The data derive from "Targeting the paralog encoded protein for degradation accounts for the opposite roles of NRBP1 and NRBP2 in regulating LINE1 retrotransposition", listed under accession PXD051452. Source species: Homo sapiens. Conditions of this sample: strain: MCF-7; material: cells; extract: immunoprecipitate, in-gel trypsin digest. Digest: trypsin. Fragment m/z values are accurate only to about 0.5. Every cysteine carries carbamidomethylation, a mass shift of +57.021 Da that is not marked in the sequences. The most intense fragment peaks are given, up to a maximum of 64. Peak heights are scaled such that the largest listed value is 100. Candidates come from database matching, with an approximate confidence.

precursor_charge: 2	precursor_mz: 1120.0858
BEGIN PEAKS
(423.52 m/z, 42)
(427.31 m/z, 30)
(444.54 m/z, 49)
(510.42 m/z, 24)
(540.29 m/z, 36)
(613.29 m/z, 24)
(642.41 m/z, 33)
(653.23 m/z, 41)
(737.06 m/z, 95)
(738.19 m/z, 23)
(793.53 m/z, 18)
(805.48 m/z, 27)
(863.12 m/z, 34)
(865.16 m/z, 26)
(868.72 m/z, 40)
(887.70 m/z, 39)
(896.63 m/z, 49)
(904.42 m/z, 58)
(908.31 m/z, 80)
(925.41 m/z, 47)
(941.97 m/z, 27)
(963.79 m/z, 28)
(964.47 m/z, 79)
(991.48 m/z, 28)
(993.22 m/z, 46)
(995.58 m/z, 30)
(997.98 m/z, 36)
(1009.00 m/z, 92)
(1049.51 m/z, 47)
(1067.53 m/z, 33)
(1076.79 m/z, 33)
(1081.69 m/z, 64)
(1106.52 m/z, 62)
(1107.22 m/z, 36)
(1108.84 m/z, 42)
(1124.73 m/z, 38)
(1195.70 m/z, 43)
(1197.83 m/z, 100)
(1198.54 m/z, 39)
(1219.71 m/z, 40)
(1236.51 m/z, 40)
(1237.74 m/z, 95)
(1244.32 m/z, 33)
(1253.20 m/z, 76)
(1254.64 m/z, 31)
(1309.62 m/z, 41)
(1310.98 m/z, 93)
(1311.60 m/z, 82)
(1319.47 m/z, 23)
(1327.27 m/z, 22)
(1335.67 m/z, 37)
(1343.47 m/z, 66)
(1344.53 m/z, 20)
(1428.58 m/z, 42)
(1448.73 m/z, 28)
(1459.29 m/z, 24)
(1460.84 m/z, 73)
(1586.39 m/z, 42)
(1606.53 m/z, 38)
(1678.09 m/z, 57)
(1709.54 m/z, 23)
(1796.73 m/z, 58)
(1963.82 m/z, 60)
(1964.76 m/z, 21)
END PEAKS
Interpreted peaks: {"y4": 510.42, "y5": 653.23, "b8": 904.42, "y16++": 925.41, "y8-H2O": 991.48, "y10": 1236.51, "y11": 1335.67, "y12": 1448.73, "y14": 1678.09, "b17": 1963.82, "b17 13C": 1964.76}
Suggested sequence: IYLTADNLVLNLQDE[Methyl]SFTR [0.80]; IYLTADNLVLNLQD[Methyl]ESFTR [0.05]
Localization is not certain.
Source protein: Prohibitin-2 (PHB2, Q99623)
Position in protein: 271-289
Measured neutral mass: 2238.157 Da